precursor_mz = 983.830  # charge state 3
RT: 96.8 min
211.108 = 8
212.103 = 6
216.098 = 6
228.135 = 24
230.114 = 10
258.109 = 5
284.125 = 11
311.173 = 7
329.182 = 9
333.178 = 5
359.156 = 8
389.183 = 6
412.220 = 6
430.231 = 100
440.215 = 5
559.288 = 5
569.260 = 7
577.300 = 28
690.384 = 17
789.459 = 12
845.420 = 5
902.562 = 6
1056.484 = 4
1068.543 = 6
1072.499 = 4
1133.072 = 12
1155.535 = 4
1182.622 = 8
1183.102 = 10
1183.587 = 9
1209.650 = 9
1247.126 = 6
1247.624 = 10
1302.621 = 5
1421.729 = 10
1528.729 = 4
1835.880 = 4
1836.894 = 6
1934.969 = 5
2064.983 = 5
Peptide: LNTQEVECVVREQPDGSYIVLFPGEK 0.99
PTMs: none | Elemental formula: C130H205N33O43S | Calculated monoisotopic mass: 2948.4590 Da | Backbone bonds with an ion: 13 of 25
Peaks accounted for:
211.108 = 8 "b(2)-NH3"
212.103 = 6 "int TQ-H2O"
216.098 = 6 "int NT"
228.135 = 24 "b(2)"
230.114 = 10 "int TQ"
258.109 = 5 "int QE"
284.125 = 11 "int PGE"
311.173 = 7 "b(3)-H2O"
329.182 = 9 "b(3)"
333.178 = 5 "y(3)"
359.156 = 8 "int TQE"
389.183 = 6 "unassigned"
412.220 = 6 "y(4)-H2O"
430.231 = 100 "y(4)"
440.215 = 5 "b(4)-NH3"
559.288 = 5 "y(5)-H2O"
569.260 = 7 "b(5)-NH3"
577.300 = 28 "y(5)"
690.384 = 17 "y(6)"
789.459 = 12 "y(7)"
845.420 = 5 "unassigned"
902.562 = 6 "unassigned"
1056.484 = 4 "unassigned"
1068.543 = 6 "y(19) 2+"
1072.499 = 4 "b(19)-NH3 2+"
1133.072 = 12 "y(20) 2+"
1155.535 = 4 "unassigned"
1182.622 = 8 "y(21) 2+"
1183.102 = 10 "unassigned"
1183.587 = 9 "unassigned"
1209.650 = 9 "y(11)"
1247.126 = 6 "y(22) 2+"
1247.624 = 10 "y(22) 2+ isotope"
1302.621 = 5 "y(23)-NH3 2+"
1421.729 = 10 "y(13)"
1528.729 = 4 "b(13)"
1835.880 = 4 "unassigned"
1836.894 = 6 "unassigned"
1934.969 = 5 "unassigned"
2064.983 = 5 "unassigned"

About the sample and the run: The sample analysed here came from Toxoplasma gondii RH. Sample details: strain: RH; material: tachyzoites (purified from human foreskin fibroblasts); treatment: biotin 160 µM; time: 18 h; medium: D10 medium on human foreskin fibroblasts; extract: streptavidin pull-down of biotinylated proteins, on-bead trypsin digest. Proteins were cut into peptides with trypsin. For these measurements the instrument was Q Exactive.